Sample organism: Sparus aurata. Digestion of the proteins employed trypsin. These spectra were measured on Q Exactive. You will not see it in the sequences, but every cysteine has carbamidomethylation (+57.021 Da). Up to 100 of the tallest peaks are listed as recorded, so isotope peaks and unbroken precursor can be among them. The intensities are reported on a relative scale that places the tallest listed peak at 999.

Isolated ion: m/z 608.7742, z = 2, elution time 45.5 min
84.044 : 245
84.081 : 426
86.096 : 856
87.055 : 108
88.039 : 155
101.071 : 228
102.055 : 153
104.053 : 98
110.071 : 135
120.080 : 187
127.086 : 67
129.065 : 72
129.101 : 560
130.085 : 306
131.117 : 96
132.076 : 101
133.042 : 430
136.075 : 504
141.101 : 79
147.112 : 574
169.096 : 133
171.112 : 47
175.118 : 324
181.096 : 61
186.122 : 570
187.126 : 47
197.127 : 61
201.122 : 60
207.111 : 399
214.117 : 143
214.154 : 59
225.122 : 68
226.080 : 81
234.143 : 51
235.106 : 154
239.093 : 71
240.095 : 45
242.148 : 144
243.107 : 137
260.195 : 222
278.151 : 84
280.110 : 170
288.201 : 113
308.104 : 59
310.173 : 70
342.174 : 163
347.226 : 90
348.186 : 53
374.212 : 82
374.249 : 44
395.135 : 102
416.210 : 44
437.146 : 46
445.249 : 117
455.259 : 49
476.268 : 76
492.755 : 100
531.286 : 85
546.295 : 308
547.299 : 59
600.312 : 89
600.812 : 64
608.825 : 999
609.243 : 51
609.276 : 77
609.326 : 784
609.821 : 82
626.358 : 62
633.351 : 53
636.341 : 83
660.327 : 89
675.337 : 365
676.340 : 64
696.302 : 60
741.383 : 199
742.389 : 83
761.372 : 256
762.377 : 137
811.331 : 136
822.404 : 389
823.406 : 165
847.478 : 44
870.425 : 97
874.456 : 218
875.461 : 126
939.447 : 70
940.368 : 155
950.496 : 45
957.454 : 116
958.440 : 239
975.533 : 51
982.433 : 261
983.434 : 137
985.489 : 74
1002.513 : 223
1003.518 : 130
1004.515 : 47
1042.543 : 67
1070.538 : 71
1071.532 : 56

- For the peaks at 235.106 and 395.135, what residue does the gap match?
  The distance between the peaks is 160.029, which fits the residue mass of cysteine (C) with carbamidomethylation, 160.031.

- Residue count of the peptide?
  10 amino acid residues.

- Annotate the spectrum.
  y1 +R (175.118), y3 +AQ (374.212), y4 +A (445.249), y5 +T (546.295), y6 +E (675.337), y7 +F (822.404), y8 +C (982.433), b2 +AY (235.106), b3 +C (395.135), a2 (207.111), int(CFE) (437.146), immonium E-H2O (84.044), immonium Q (101.071), immonium E (102.055), immonium F (120.080), immonium C(cam) (133.042), immonium Y (136.075), y5+i (547.299), y6+i (676.340), y7+i (823.406), y8+i (983.434)

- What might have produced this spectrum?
  #1 AYCFETAAQR | 99%
Looks chimeric with: NVQLTENEIR (2+), giving b2 (214.117), y2 (288.201), b3 (342.174), b4 (455.259), y4 (531.286), y5 (660.327), y6 (761.372), y7 (874.456), y8 (1002.513)